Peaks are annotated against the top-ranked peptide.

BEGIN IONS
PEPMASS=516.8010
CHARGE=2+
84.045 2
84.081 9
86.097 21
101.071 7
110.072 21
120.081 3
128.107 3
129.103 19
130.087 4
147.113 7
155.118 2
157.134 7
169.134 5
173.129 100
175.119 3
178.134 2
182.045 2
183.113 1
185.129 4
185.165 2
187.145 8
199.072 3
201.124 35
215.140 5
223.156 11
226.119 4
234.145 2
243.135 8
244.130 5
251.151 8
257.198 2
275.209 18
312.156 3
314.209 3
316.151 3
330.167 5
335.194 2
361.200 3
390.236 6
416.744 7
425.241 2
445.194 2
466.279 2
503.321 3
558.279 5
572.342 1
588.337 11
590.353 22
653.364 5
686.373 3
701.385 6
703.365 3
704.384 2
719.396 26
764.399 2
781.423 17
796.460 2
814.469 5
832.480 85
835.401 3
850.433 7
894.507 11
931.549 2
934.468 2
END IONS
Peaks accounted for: y1 at 147.113, y2 at 275.209, y3 at 390.236, y4 at 503.321, y5 at 590.353, y6 at 719.396, y7 at 832.480, y7 2+ at 416.744, y8 at 931.549, y8 2+ at 466.279, b2 at 201.124, b3 at 314.209, y1-H2O at 129.103, y1-NH3 at 130.087, y2-H2O at 257.198, y5-H2O at 572.342, y6-H2O at 701.385, y7-H2O at 814.469, b2-H2O at 183.113, b4-H2O at 425.241, a2 at 173.129, internal LE-CO at 215.140, internal LE at 243.135, internal N[Deamidated]K at 244.130, internal LES-H2O at 312.156, internal SLN[Deamidated] at 316.151, internal LES at 330.167, internal ESLN[Deamidated] at 445.194, Imm-E-H2O at 84.045, Imm-K-NH3 at 84.081, Imm-L/I at 86.097
Assignment: TVLESLN[Deamidated]KK, 0.99
Modified residues: deamidation on N7; Calculated monoisotopic mass: 1031.5863 Da; Error: +1.1 ppm

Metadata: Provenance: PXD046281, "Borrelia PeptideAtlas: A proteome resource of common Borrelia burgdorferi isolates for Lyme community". Organism(s): Borreliella burgdorferi. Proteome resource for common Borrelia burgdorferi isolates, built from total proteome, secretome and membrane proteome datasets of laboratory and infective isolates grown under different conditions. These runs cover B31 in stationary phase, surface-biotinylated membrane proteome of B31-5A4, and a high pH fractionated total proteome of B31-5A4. Experimental condition: run type: fraction series; strain: B31-5A4; extract: total proteome, high pH reversed-phase fractionation; fraction: fraction 13.